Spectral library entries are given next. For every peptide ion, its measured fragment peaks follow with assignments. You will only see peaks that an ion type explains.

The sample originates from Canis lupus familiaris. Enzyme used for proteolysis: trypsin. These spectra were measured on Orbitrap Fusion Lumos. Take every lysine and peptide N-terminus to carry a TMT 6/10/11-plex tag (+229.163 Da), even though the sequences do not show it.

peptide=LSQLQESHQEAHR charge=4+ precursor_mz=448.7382
<pre>
101.071 | 10 <immonium Q>
110.071 | 47 <immonium H>
175.118 | 54 <y1>
225.098 | 11 <int(SH)>
230.170 | 100 <intact tag>
312.178 | 16 <y2>
315.259 | 23 <a1>
343.254 | 46 <b1>
383.216 | 35 <y3>
389.192 | 16 <y6^2>
412.276 | 33 <b2-H2O>
430.286 | 58 <b2>
482.199 | 11 <int(QESH)>
512.257 | 31 <y4>
530.350 | 25 <a3>
552.253 | 13 <y9-H2O^2>
558.345 | 62 <b3>
640.317 | 48 <y5>
777.375 | 15 <y6>
864.405 | 31 <y7>
1104.484 | 30 <y9-NH3>
</pre>
Confidence in the match: secure